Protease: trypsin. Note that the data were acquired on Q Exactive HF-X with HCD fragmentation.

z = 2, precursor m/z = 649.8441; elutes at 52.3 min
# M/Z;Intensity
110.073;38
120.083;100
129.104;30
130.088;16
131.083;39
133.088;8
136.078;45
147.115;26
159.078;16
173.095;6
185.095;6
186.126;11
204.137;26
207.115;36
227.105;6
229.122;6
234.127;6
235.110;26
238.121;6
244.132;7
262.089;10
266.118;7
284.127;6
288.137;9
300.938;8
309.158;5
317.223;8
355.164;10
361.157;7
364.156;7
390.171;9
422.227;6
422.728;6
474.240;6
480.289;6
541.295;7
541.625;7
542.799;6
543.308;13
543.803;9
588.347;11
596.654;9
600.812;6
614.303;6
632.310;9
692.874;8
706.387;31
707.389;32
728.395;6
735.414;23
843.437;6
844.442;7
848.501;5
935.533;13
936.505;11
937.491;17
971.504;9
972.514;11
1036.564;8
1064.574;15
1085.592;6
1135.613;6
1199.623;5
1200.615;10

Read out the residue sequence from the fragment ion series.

With m/z 649.8441 and charge 2+, the precursor has a neutral mass of 1297.674 Da.

The y-ion series, read from the C-terminus, with a start of 19.018 (water plus a proton):
y1 147.115: +128.097 = K
y? 588.347: +441.232 = an unread stretch
y? 735.414: +147.067 = F
y? 848.501: +113.087 = L/I
y? 935.533: +87.032 = S
y? 1064.574: +129.041 = E
y? 1135.613: +71.039 = A
Last y -> MH+ (whole peptide): 163.07 = Y

Reading the b ions from the N-terminus, with a proton (1.007) as the start:
b2 235.110: +234.103 = a gap consistent with A + Y, or F + S, or H + P
b3 364.156: +129.046 = E

That gives YAESLF[441.232]K; these steps do not settle the rest. L stands for leucine or isoleucine, which have the same mass.

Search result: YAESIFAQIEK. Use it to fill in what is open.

441.232 = AQIE (calculated 441.222)
Total: 1297.655 Da calculated, 1297.674 Da from the precursor.

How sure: 0.99
Fragment matches: y1 +K 147.115, y5 588.347, y6 +F 735.414, y7 +I 848.501, y8 +S 935.533, y9 +E 1064.574, y10 +A 1135.613, b2 +YA 235.110, b3 +E 364.156, y1-H2O 129.104, y1-NH3 130.088, a2 207.115, F immonium 120.083, Y immonium 136.078